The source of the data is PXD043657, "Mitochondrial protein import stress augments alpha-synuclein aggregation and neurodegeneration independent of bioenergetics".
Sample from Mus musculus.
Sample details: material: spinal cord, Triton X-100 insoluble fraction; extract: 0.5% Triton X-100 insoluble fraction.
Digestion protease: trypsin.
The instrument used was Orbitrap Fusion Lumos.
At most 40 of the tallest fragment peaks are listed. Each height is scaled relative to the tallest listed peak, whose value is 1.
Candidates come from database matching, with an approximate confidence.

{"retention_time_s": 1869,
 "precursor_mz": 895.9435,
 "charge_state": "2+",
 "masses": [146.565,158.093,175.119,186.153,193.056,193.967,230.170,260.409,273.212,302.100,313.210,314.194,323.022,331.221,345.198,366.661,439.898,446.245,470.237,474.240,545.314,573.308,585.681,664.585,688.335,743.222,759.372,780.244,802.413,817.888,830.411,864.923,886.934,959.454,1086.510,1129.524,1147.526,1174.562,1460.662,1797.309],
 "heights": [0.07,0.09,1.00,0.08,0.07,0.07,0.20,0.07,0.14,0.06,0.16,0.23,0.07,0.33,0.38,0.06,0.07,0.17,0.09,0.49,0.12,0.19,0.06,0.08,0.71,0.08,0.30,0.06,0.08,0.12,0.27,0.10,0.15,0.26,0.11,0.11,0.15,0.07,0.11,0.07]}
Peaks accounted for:
175.119,y1 +R
331.221,y2 +R
446.245,y3 +D
345.198,b1 +(tmt)-D
474.240,b2 +E
573.308,b3 +V
688.335,b4 +D
759.372,b5 +A
830.411,b6 +A
959.454,b7 +E
1147.526,b9 +ST
1460.662,b12 +PTD
158.093,y1-NH3
313.210,y2-H2O
314.194,y2-NH3
1086.510,y10-NH3
1129.524,b9-H2O
545.314,a3
802.413,a6
886.934,parent-H2O 2+
470.237,PTDR internal
230.170,intact tag
Shortlist:
* (tmt)-DEVDAAESTPTDRR - 99%
PTMs: a TMT 6/10/11-plex tag on the N-terminus
Molecular formula: C69[13C]4H120N21[15N]O30
Calculated mass: 1789.8645 Da
Precursor error: +4.4 ppm
Bonds covered: 11 of 13
Species: Mus musculus
Order not shown by the fragments: S8-T9, P10-T11